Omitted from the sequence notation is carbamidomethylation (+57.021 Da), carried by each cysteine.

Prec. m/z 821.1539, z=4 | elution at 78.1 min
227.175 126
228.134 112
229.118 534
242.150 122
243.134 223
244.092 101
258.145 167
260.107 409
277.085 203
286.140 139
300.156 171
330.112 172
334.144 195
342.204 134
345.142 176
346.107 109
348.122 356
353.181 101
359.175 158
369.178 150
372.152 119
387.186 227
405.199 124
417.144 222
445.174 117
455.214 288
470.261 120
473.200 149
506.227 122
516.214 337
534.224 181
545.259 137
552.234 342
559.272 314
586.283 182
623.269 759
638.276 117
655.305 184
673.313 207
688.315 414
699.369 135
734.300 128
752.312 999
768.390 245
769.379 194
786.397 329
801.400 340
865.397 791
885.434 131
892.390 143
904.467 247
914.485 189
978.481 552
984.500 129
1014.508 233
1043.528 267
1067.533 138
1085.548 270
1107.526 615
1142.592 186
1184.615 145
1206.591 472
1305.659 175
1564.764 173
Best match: SITNEQILDAVAEM[+15.9949]SVMQVVELIEAM[+15.9949]EEK, 80%; alternatively SITNEQILDAVAEMSVM[+15.9949]QVVELIEAM[+15.9949]EEK, 20%
Peak assignments (first sequence):
752.312,y6
865.397,y7
623.269,y5
1107.526,y9
978.481,y8
229.118,LD internal
1206.591,y10
688.315,y6-64
260.107,MQ internal
348.122,AEM[+15.9949] internal
552.234,y4
801.400,y7-64
786.397,b7
559.272,y5-64
1085.548,b10
1043.528,y9-64
768.390,b7-18
1014.508,b9
387.186,y3-18
243.134,EL internal
673.313,b6
277.085,EM[+15.9949] internal
334.144,M[+15.9949]SV internal
769.379,b7-17
914.485,y8-64
1142.592,y10-64
655.305,b6-18
534.224,y4-18
345.142,TNE internal
1305.659,y11
1564.764,y13
330.112,AEM[+15.9949]-18 internal
300.156,LDA internal
258.145,y2-18
359.175,VMQ internal
473.200,TNEQ internal
1184.615,b11
286.140,DAV internal
1067.533,b10-18
545.259,b5
342.204,ILD internal
734.300,y6-18
227.175,IL internal
405.199,y3
242.150,QI internal
470.261,QILD internal
372.152,NEQ internal
228.134,QV internal
244.092,NE internal

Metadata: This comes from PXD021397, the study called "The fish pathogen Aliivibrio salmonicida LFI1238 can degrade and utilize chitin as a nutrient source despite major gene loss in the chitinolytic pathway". The biological material was derived from Aliivibrio salmonicida LFI1238. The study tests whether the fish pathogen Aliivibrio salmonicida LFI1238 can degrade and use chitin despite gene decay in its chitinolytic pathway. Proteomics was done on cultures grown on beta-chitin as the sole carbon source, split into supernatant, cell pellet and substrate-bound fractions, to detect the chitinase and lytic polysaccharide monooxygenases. Conditions of this sample: strain: LFI1238; medium: minimal medium with 1% beta-chitin as sole carbon source; time: mid-exponential phase. Protease for the digest: trypsin. The peptide ions were fragmented by HCD; the mass spectrometer was Q Exactive.